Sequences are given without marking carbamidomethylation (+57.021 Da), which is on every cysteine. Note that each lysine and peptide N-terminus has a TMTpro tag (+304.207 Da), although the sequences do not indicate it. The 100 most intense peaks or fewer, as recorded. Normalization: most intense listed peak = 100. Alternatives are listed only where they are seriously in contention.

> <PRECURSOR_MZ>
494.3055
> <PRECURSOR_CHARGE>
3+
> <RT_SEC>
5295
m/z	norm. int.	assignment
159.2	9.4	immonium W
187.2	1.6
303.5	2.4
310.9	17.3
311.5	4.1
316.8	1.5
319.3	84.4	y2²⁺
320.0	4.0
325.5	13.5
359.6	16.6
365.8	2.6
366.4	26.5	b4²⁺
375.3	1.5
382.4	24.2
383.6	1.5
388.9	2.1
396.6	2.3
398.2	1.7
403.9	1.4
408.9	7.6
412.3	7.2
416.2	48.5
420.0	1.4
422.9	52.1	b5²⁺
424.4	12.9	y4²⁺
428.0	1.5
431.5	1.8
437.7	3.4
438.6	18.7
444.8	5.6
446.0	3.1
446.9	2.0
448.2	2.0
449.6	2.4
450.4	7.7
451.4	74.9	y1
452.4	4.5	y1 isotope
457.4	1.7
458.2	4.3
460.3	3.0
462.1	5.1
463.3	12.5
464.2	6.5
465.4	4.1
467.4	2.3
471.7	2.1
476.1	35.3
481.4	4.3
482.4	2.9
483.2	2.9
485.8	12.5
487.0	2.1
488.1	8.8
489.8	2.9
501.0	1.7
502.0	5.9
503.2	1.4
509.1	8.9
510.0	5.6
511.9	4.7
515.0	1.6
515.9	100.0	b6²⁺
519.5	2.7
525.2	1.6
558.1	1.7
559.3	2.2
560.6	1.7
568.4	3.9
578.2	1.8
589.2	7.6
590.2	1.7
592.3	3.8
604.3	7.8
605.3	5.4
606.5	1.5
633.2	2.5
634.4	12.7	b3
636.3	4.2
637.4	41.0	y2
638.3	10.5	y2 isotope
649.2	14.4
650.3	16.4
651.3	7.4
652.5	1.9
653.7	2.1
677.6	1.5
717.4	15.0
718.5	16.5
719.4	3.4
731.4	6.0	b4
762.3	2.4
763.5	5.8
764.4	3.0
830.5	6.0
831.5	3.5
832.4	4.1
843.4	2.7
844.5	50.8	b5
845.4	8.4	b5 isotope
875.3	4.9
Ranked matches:
1. TLDPLWK, 0.90
Modifications: only the fixed ones | Chemical formula: C58[13C]14H115N11[15N]4O17 | Theoretical neutral mass: 1479.8946 Da | Matched intensity: 49% | Bond coverage: 4 of 6 | From protein: Serine/threonine-protein kinase MRCK beta (CDC42BPB, Q9Y5S2) | Protein positions: 858-864 | Organism: Homo sapiens | Measured neutral mass: 1479.895 Da

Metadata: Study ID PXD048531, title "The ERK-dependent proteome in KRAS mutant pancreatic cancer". Sampled organism(s): Homo sapiens. Sample conditions: material: cultured cells; health: pancreatic ductal adenocarcinoma (KRAS mutant); extract: total peptides (global proteome); multiplexed conditions: SCH772984 1 uM vs vehicle (DMSO), 1 h and 24 h; fraction: 16. The protease used was trypsin. Spectra were acquired by CID fragmentation; the instrument was Orbitrap Fusion Lumos. Expect fragment mass errors of up to 0.5 m/z.